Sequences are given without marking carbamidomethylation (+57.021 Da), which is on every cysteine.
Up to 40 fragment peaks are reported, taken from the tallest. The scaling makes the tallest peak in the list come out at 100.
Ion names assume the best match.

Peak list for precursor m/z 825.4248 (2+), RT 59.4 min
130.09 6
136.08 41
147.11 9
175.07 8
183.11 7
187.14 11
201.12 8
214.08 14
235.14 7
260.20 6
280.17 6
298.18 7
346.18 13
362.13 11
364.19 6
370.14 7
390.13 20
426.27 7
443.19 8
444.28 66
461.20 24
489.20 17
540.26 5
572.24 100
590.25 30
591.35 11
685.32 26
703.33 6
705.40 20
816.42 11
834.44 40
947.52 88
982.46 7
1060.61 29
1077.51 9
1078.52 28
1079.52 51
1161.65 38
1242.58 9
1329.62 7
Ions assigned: 147.11 y1; 260.20 y2; 444.28 y4; 591.35 y5; 705.40 y6; 834.44 y7; 947.52 y8; 1060.61 y9; 1161.65 y10; 390.13 b3; 489.20 b4; 590.25 b5; 703.33 b6; 816.42 b7; 130.09 y1-NH3; 426.27 y4-H2O; 572.24 b5-H2O; 685.32 b6-H2O; 362.13 a3; 461.20 a4; 183.11 internal VT-H2O; 201.12 internal VT; 280.17 internal PSL-H2O; 298.18 internal PSL; 346.18 internal YVT-H2O; 364.19 internal YVT; 136.08 immonium Y
Candidate sequences:
* [Gln->pyro-Glu]-QDYVTIIENFPSLK: confident
Modified residues: cyclisation to pyroglutamate on the N-terminus; Calculated mass: 1648.8348 Da; Error: +0.1 ppm; Matched intensity: 79%; Cleavages seen: 10 of 13; Protein match: Beta-defensin 127 (DEFB127, Q9H1M4); Residues: 82-95; Precursor neutral mass: 1648.835 Da; Order taken from the database: Q1-Y3, P11-S12

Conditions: Species sampled: Homo sapiens. Peptides were fragmented with HCD.